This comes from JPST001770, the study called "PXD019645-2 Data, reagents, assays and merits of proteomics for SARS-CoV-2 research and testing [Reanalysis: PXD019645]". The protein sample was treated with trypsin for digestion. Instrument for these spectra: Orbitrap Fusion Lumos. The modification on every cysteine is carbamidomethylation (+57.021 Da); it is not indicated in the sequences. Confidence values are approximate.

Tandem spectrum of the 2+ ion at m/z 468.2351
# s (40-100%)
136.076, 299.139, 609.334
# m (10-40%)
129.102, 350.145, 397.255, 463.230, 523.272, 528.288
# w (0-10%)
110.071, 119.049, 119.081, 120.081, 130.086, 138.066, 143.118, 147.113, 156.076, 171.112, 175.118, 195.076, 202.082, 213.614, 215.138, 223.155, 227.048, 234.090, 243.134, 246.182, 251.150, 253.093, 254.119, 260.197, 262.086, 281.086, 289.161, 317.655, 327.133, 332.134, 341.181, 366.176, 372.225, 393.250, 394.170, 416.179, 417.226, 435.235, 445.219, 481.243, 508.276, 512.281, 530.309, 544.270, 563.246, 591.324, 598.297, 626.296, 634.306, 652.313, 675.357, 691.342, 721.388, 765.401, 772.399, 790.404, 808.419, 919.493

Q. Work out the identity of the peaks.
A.
136.08: immonium Y
609.33: y(5)
299.14: a(2)
350.15: int(PDH)
463.23: int(PDHI)
397.26: y(3)
129.10: y(1)-H2O
110.07: immonium H
251.15: int(HI)
591.32: y(5)-H2O
147.11: y(1)
130.09: y(1)-NH3
512.28: y(4)
223.16: int(HI-CO)
772.40: y(6)
260.20: y(2)
253.09: int(DH)
327.13: b(2)
366.18: int(DHI)

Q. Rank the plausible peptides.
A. YYPDHIK (secure, 99%)

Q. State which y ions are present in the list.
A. y1, y2, y3, y4, y5 and y6.

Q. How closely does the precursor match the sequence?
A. The m/z calculates to 468.2347, so the error is +0.8 ppm.

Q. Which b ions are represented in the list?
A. b2.

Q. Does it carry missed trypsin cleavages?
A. No missed sites.